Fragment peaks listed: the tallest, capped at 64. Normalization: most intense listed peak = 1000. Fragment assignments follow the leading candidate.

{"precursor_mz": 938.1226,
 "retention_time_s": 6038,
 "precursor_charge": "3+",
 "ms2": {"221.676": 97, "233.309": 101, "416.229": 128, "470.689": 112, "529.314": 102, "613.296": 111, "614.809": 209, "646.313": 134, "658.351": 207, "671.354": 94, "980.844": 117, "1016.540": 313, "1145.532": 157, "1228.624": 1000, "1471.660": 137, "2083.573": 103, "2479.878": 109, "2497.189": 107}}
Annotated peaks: y4 416.229; y5 +I 529.314; y6 +E 658.351; y10 1016.540; y12 +PD 1228.624; y12²⁺ 614.809; y13²⁺ +L 671.354; b10 1145.532; b12 +YY 1471.660
Peptide: DETLETEKAQYYLPDGSTIEIGPSR (confidence 0.90)
Mods: none | Formula: C122H190N30O46 | Mass error: +0.3 ppm | Backbone bonds with an ion: 7 of 24 | Taxon: Mus musculus

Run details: The sample is from Mus musculus. Cleaved with trypsin. Mass spectrometer: Orbitrap Exploris 480. Fragmentation method: HCD.